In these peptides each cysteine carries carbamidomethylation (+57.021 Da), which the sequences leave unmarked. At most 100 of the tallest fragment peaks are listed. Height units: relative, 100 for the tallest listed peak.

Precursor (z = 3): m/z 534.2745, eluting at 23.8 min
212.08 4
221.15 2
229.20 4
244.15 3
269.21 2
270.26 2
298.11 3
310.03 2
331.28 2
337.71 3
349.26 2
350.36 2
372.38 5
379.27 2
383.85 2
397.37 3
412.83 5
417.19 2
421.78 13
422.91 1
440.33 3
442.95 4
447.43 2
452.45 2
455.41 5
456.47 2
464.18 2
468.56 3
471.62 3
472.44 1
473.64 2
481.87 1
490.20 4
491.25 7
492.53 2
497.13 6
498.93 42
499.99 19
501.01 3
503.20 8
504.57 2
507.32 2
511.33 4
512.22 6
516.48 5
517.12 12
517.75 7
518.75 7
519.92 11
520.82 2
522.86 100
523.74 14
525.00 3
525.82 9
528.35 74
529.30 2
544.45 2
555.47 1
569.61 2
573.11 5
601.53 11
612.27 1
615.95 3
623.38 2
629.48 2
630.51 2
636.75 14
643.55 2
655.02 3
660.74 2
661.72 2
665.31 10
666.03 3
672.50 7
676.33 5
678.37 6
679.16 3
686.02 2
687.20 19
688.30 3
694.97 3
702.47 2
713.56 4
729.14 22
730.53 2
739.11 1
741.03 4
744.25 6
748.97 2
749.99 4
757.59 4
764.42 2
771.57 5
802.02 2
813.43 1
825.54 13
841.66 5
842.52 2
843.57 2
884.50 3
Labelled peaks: b2 = 229.20; y9-H2O++ = 519.92; precursor-H2O+++ = 528.35; y11++ = 636.75; y12++ = 687.20
ID: NNTNTNTPAIIHYK - 90%
PTMs: none | Chemical formula: C69H109N21O23 | Monoisotopic mass: 1599.8005 Da | Precursor mass error: +0.7 ppm | Backbone bonds with an ion: 2 of 13 | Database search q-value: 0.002 | Order not shown by the fragments: N4-K14

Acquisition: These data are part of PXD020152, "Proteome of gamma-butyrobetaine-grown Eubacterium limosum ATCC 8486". The analysed material came from Eubacterium limosum. Sample details: strain: ATCC 8486; genome: CP019962.1; material: cells; treatment: gamma-butyrobetaine as growth substrate; dose: 50 mM; medium: defined anaerobic low salt medium. Proteins were digested with trypsin. The mass spectrometer was Orbitrap Fusion. Expect fragment mass errors of up to 0.5 m/z.